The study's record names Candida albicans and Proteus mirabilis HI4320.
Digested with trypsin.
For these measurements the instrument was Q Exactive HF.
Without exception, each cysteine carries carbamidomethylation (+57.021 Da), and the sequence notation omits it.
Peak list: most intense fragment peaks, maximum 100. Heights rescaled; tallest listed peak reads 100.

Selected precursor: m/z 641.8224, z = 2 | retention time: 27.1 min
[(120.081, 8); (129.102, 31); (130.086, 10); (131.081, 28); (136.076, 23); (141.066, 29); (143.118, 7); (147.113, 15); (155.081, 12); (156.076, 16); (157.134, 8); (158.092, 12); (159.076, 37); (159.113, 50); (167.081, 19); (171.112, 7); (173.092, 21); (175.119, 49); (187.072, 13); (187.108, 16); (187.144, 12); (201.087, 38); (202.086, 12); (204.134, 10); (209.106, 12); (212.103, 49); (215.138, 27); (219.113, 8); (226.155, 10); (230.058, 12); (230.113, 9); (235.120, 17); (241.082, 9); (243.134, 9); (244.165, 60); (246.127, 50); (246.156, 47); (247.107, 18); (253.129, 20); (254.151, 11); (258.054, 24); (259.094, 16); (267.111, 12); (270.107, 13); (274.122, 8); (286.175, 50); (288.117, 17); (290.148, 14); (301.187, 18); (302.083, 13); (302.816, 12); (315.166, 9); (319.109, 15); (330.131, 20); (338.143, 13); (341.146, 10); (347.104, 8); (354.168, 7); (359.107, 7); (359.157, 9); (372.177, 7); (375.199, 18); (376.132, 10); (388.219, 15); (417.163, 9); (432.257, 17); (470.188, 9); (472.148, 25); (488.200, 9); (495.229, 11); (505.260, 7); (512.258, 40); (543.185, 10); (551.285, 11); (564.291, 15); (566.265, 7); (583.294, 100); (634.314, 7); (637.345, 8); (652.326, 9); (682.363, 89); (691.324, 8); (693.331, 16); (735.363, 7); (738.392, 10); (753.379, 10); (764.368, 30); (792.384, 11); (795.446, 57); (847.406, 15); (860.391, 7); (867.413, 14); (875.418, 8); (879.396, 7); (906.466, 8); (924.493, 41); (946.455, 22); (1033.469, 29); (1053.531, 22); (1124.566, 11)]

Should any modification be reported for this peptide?
The answer is no.

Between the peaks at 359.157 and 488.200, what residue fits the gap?
Delta = 129.043; match: glutamate (E) (residue mass 129.043).

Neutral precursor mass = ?
It is 1281.630 Da, since (m/z − 1.00728) × 2 gives that value.

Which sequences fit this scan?
ASAEELVAHEAR (99%)

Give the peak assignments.
131.081  a2
141.066  b2-H2O
158.092  y1-NH3
159.076  b2
175.119  y1
212.103  b3-H2O
230.113  b3
246.156  y2
270.107  internal-SAE-H2O
288.117  internal-SAE
330.131  internal-AEE
338.143  internal-AHE
341.146  b4-H2O
354.168  internal-EEL-H2O
359.157  b4
372.177  internal-EEL
375.199  y3
417.163  internal-SAEE
470.188  b5-H2O
488.200  b5
495.229  y4-NH3
512.258  y4
566.265  y5-NH3
583.294  y5
682.363  y6
753.379  b8-H2O
795.446  y7
924.493  y8
1053.531  y9
1124.566  y10
Likely co-fragmented peptide: CIAM[Oxidation]GTSDGLSR/2 at m/z 642.29, with b2 274.122, y4 432.257, y6 634.314, y7 735.363, y8 792.384